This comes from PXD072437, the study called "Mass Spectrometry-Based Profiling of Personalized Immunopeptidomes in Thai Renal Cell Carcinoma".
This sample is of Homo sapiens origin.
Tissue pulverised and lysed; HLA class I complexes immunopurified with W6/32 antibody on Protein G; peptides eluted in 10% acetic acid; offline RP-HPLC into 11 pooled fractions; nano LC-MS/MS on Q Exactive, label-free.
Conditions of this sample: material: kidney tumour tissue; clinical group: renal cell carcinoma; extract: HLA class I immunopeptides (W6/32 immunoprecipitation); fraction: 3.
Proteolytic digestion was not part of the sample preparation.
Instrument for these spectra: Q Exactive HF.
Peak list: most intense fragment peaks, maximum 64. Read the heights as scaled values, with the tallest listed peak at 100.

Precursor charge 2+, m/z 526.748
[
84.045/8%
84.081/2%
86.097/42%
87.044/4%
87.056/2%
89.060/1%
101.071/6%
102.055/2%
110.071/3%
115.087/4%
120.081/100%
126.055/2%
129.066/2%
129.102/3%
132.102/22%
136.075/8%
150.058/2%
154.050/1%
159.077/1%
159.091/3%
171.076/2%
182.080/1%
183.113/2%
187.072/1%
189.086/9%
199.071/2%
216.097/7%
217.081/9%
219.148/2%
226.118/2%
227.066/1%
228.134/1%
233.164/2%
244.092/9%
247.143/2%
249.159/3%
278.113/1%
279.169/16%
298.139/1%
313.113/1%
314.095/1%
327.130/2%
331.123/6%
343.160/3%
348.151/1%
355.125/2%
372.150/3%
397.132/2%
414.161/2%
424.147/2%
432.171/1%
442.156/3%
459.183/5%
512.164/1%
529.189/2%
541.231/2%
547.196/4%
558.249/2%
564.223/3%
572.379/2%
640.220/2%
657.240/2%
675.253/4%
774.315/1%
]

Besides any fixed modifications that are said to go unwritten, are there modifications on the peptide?
Nope.

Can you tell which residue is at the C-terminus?
L/I, leucine or isoleucine.

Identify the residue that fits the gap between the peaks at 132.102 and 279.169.
The match is phenylalanine (F): gap 147.067, residue mass 147.068.

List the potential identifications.
1. SESQDQVFL, probability 99%

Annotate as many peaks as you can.
y1 132.102, y2 279.169, b2 217.081, b4 432.171, b5 547.196, b6 675.253, b7 774.315, b2-H2O 199.071, b4-H2O 414.161, b5-H2O 529.189, b6-H2O 657.240, a2 189.086, internal-SQ 216.097, internal-VF-CO 219.148, internal-QV 228.134, internal-QD 244.092, internal-VF 247.143, internal-SQD-H2O 313.113, internal-SQD 331.123, internal-DQV 343.160, internal-QDQ 372.150, internal-SQDQ 459.183, immonium E-H2O 84.045, immonium L/I 86.097, immonium Q 101.071, immonium E 102.055, immonium F 120.081